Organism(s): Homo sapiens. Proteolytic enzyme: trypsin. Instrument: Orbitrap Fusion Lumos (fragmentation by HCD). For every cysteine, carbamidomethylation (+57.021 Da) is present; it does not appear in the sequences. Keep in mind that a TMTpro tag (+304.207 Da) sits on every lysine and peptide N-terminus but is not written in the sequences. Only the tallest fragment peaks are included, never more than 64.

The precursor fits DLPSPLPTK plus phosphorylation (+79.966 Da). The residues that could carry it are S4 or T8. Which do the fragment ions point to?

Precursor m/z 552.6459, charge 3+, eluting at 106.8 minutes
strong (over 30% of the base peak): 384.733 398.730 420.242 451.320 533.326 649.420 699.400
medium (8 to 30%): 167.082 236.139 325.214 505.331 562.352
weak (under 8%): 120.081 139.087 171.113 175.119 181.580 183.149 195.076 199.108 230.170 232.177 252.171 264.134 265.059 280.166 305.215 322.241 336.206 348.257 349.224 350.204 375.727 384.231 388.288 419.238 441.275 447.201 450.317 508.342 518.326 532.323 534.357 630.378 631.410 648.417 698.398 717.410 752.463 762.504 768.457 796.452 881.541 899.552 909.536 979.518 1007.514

Placement on S4 fits y3(2+) at 325.214, y3 at 649.420 and y4 at 762.504; placement on T8 does not. Localized to S4: DLPS(+79.97)PLPTK.

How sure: 0.99
Peak assignments: 451.32 [y1] | 649.42 [y3] | 325.21 [y3(2+)] | 762.50 [y4] | 420.24 [b1] | 533.33 [b2] | 630.38 [b3] | 1007.51 [b6] | 534.36 [y2-H2O] | 631.41 [y3-H2O] | 699.40 [b4-H3PO4] | 796.45 [b5-H3PO4] | 909.54 [b6-H3PO4] | 505.33 [a2] | 979.52 [a6] | 171.11 [int(PT-CO)] | 199.11 [int(PT)] | 265.06 [int(PS(+79.97))] | 305.22 [whole tag]